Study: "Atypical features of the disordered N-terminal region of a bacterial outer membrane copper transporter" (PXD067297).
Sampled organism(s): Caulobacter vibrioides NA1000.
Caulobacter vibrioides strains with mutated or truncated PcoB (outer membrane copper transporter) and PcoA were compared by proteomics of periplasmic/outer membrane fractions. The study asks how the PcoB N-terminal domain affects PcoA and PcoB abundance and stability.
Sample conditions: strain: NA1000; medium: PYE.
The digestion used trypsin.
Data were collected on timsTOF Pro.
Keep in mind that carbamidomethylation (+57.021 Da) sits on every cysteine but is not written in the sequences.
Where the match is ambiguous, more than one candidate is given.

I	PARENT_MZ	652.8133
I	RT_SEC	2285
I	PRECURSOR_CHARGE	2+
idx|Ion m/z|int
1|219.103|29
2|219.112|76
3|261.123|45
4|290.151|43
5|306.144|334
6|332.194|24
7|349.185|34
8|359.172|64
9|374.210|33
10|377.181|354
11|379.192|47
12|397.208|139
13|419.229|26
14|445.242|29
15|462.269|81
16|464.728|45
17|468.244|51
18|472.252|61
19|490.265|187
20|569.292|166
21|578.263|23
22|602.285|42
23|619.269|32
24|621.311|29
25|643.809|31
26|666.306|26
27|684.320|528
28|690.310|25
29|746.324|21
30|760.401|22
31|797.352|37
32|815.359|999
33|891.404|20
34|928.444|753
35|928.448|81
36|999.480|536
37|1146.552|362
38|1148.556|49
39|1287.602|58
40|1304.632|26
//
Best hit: SAFALMDTASYK 0.99
Modifications: none
Elemental formula: C58H89N13O19S
Calculated monoisotopic mass: 1303.6118 Da
Mass error: +0.2 ppm
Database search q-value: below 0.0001
From protein: Conserved hypothetical membrane protein (CCNA_01724, A0A0H3C8N5)
Observed mass: 1303.612 Da
Peak annotations:
* 219.112 = int. AF
* 290.151 = int. AFA
* 306.144 = b3
* 332.194 = int. FAL
* 349.185 = a4
* 359.172 = b4-H2O
* 377.181 = b4
* 397.208 = y3
* 462.269 = a5
* 464.728 = y8++
* 468.244 = y4
* 472.252 = b5-H2O
* 490.265 = b5
* 569.292 = y5
* 621.311 = b6
* 643.809 = parent-H2O++
* 666.306 = y6-H2O
* 684.320 = y6
* 797.352 = y7-H2O
* 815.359 = y7
* 928.444 = y8
* 999.480 = y9
* 1146.552 = y10